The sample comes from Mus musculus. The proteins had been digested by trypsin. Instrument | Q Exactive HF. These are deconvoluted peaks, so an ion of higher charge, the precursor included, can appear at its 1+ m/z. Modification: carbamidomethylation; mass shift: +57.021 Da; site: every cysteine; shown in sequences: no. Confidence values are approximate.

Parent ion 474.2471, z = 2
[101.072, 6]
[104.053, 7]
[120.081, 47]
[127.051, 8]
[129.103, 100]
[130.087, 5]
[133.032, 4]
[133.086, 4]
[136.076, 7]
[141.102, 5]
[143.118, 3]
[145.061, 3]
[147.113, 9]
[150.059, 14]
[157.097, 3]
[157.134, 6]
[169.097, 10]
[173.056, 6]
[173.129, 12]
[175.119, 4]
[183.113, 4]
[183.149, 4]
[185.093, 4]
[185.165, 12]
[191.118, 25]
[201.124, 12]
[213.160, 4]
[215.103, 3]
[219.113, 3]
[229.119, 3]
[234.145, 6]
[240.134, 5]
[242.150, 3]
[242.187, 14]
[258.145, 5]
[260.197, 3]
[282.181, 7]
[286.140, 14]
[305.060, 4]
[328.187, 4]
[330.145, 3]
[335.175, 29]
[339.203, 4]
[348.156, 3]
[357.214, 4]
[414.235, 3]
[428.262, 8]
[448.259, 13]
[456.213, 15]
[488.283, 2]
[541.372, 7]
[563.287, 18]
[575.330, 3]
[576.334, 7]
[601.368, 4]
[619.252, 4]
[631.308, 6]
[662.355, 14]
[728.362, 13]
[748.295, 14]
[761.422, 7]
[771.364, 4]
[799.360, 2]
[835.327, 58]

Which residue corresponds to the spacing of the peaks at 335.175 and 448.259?
The gap comes to 113.084. The residue that fits is leucine or isoleucine (L/I), residue mass 113.084.

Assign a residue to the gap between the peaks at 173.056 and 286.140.
The gap is 113.084, which matches leucine or isoleucine (L/I), residue mass 113.084.

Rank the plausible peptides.
GDIVDIKGM
Reliability: 0.99

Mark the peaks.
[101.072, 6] [?]
[104.053, 7] [imm(M)]
[120.081, 47] [?]
[127.051, 8] [?]
[129.103, 100] [?]
[130.087, 5] [?]
[133.032, 4] [?]
[133.086, 4] [?]
[136.076, 7] [?]
[141.102, 5] [?]
[143.118, 3] [?]
[145.061, 3] [a2]
[147.113, 9] [?]
[150.059, 14] [y1]
[157.097, 3] [?]
[157.134, 6] [?]
[169.097, 10] [?]
[173.056, 6] [b2]
[173.129, 12] [?]
[175.119, 4] [?]
[183.113, 4] [?]
[183.149, 4] [?]
[185.093, 4] [?]
[185.165, 12] [?]
[191.118, 25] [?]
[201.124, 12] [?]
[213.160, 4] [?]
[215.103, 3] [?]
[219.113, 3] [?]
[229.119, 3] [?]
[234.145, 6] [?]
[240.134, 5] [?]
[242.150, 3] [?]
[242.187, 14] [?]
[258.145, 5] [a3]
[260.197, 3] [?]
[282.181, 7] [?]
[286.140, 14] [b3]
[305.060, 4] [?]
[328.187, 4] [?]
[330.145, 3] [?]
[335.175, 29] [y3]
[339.203, 4] [?]
[348.156, 3] [?]
[357.214, 4] [?]
[414.235, 3] [?]
[428.262, 8] [?]
[448.259, 13] [y4]
[456.213, 15] [?]
[488.283, 2] [?]
[541.372, 7] [?]
[563.287, 18] [y5]
[575.330, 3] [?]
[576.334, 7] [?]
[601.368, 4] [?]
[619.252, 4] [?]
[631.308, 6] [?]
[662.355, 14] [y6]
[728.362, 13] [?]
[748.295, 14] [?]
[761.422, 7] [?]
[771.364, 4] [?]
[799.360, 2] [?]
[835.327, 58] [?]

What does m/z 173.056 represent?
mz=173.056; ion=b2; description=the first 2 residues (GD), charge 1+